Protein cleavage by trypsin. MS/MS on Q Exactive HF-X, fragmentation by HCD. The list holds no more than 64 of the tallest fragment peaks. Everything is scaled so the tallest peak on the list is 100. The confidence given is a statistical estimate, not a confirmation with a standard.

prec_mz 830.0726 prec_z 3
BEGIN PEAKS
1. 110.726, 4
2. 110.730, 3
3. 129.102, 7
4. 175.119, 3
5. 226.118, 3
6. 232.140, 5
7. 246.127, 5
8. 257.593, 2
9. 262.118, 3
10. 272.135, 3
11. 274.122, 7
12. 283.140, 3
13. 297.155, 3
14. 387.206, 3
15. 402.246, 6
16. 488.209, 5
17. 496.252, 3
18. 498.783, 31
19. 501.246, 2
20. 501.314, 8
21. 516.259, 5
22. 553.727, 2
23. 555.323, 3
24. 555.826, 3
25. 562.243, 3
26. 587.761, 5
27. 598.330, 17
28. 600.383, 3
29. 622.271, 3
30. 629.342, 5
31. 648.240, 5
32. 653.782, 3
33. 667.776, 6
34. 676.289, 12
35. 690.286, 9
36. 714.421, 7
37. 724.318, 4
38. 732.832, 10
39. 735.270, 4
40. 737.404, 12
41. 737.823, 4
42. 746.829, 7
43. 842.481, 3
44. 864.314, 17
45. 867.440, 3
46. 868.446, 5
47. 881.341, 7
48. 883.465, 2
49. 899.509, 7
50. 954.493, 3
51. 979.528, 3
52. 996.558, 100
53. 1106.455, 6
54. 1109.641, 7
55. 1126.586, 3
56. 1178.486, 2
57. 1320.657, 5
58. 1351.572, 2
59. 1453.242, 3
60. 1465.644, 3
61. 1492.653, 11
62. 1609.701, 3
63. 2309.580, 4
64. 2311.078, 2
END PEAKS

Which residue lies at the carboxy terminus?
Residue: arginine (R).

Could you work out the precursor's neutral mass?
It comes to 2487.196 Da, via (m/z − 1.00728) × 3.

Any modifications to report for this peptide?
Yes, modified as follows: carbamidomethylation on C5, a diglycine remnant of ubiquitin on K8 and carbamidomethylation on C9.

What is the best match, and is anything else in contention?
DRSEC[Carbamidomethyl]SEK[GG]C[Carbamidomethyl]LLPGQNVVAVGR, probability 0.99

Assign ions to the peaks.
175.119 y1, 232.140 y2, 402.246 y4, 501.314 y5, 600.383 y6, 714.421 y7, 842.481 y8, 899.509 y9, 996.558 y10, 498.783 y10^2+, 1109.641 y11, 555.323 y11^2+, 272.135 b2, 488.209 b4, 648.240 b5, 735.270 b6, 864.314 b7, 1106.455 b8, 553.727 b8^2+, 690.286 b10^2+, 1492.653 b11, 746.829 b11^2+, 979.528 y10-NH3, 737.823 b11-H2O^2+, 246.127 internal C[Carbamidomethyl]L-CO, 274.122 internal C[Carbamidomethyl]L, 283.140 internal PGQ, 387.206 internal C[Carbamidomethyl]LL, 496.252 internal PGQNV, 516.259 internal K[GG]C[Carbamidomethyl]L, 629.342 internal K[GG]C[Carbamidomethyl]LL, 555.826 y11^2+ 13C

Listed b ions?
b2, b4, b5, b6, b7, b8, b10 and b11.

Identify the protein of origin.
Bzip family transcription factor (A0A0F7SMT9), residues 567 to 587.